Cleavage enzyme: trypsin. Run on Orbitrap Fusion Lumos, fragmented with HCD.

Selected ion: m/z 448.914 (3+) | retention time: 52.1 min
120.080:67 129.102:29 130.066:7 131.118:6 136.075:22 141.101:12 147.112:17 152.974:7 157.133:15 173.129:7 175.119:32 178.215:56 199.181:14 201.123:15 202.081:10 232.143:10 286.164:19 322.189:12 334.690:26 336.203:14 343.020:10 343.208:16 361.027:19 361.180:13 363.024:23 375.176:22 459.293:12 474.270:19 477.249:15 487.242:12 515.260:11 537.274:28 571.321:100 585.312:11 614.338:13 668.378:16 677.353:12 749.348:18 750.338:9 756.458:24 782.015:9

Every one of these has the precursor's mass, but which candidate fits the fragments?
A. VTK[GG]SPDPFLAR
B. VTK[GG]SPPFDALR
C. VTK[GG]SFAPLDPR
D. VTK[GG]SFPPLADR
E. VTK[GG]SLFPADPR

The answer is VTK[GG]SFPPLADR, option D.

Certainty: 0.99
Explained peaks: y5 (571.321) | imm F (120.080) | y1 (175.119) | y6++ (334.690) | y5++ (286.164) | y4 (474.270) | y6 (668.378) | b2 (201.123) | int(K[GG]SF) (477.249) | y3 (361.180) | b5 (677.353) | a2 (173.129)